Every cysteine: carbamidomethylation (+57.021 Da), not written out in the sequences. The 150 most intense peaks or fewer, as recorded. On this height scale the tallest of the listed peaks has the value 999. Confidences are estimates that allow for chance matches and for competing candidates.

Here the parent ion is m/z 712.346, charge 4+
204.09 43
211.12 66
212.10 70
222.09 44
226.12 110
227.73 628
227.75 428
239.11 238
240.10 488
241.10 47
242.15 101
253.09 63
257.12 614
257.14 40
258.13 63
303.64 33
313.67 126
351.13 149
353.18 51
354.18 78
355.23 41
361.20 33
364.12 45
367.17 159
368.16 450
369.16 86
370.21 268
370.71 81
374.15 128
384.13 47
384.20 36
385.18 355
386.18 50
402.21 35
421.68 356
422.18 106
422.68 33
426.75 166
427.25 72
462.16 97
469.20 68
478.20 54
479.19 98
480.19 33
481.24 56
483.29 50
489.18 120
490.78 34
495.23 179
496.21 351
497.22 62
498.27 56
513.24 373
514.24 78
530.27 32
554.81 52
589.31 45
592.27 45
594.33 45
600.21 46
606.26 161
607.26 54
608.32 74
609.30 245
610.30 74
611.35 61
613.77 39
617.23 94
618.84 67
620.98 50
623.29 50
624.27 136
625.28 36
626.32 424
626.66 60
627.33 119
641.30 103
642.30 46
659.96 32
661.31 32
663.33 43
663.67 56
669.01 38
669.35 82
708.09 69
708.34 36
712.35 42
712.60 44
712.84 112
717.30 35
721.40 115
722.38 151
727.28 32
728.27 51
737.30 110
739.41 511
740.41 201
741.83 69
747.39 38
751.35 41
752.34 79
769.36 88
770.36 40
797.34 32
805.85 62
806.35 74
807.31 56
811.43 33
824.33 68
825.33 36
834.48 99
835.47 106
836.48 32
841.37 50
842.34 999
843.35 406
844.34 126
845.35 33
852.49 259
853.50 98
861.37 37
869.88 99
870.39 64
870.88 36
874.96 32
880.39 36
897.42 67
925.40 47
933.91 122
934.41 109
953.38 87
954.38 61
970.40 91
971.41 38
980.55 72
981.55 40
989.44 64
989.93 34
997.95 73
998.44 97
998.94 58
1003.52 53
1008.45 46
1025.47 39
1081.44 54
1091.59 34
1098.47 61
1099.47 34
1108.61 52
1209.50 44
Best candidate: QQQQLLIQQQQQQQQQPQQN(+0.98)HMS [99%]
Mods: deamidation on N20; Theoretical neutral mass: 2845.3526 Da; Backbone bonds with an ion: 17 of 22; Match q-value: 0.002
Peak identities:
y3	374.15
y4	489.18
y5	617.23
y7	842.34
y7++	421.68
y8	970.40
y9	1098.47
y10++	613.77
y12++	741.83
y13++	805.85
y14++	869.88
y15++	933.91
y16++	997.95
b2	257.12
b3	385.18
b4	513.24
b5	626.32
b6	739.41
b7	852.49
b8	980.55
b9	1108.61
y5-NH3	600.21
y6-H2O	727.28
y6-NH3	728.27
y7-H2O	824.33
y8-NH3	953.38
y9-NH3	1081.44
y10-NH3	1209.50
y13-NH3++	797.34
y14-NH3++	861.37
y15-NH3++	925.40
b2-H2O	239.11
b2-NH3	240.10
b3-H2O	367.17
b3-NH3	368.16
b4-H2O	495.23
b4-NH3	496.21
b5-H2O	608.32
b5-NH3	609.30
b6-H2O	721.40
b6-NH3	722.38
b7-H2O	834.48
b7-NH3	835.47
b9-NH3	1091.59
precursor-NH3++++	708.09
int. QP	226.12
int. QL	242.15
int. N(+0.98)H	253.09
int. QQP	354.18
int. QLL	355.23
int. QQL	370.21
int. N(+0.98)HM	384.13
int. PQQN(+0.98)	469.20
int. QQLL	483.29
int. QQQL	498.27
int. PQQN(+0.98)H	606.26
int. PQQN(+0.98)HM	737.30
b2-NH3 isotope	241.10
b2 isotope	258.13
b3-NH3 isotope	369.16
b3 isotope	386.18
y7++ isotope	422.18
y7++ 2nd isotope	422.68
b4-NH3 isotope	497.22
b4 isotope	514.24
b5-NH3 isotope	610.30
b5 isotope	627.33
precursor-NH3++++ isotope	708.34
b6 isotope	740.41
y13++ isotope	806.35
b7-NH3 isotope	836.48
y7 isotope	843.35
y7 2nd isotope	844.34
y7 3rd isotope	845.35
b7 isotope	853.50
y14++ isotope	870.39
y14++ 2nd isotope	870.88
y15++ isotope	934.41
y8-NH3 isotope	954.38
y8 isotope	971.41
b8 isotope	981.55
y9 isotope	1099.47

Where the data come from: Proteins were digested with trypsin. Fragmented using HCD.